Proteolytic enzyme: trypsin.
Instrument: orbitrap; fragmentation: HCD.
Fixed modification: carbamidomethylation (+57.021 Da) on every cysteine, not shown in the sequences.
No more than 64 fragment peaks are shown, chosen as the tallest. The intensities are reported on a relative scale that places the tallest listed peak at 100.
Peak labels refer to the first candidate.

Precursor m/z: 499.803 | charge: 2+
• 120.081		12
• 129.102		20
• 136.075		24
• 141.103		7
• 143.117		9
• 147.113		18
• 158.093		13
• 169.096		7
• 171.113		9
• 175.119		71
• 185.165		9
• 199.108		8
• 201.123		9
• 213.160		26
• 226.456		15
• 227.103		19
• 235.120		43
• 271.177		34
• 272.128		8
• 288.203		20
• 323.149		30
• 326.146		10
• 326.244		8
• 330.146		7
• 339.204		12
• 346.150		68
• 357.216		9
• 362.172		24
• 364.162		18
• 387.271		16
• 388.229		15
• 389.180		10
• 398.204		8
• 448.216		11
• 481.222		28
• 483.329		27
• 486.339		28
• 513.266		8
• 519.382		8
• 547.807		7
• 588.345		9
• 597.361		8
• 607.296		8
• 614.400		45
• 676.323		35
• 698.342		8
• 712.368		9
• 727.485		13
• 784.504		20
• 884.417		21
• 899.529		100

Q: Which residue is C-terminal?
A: Arginine [R].

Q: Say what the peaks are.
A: 175.119 y1, 288.203 y2, 387.271 y3, 486.339 y4, 614.400 y5, 727.485 y6, 784.504 y7, 899.529 y8, 513.266 b5, 158.093 y1-NH3, 271.177 y2-NH3

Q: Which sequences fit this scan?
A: VN[Deamidated]GLQVVLR
ID confidence: high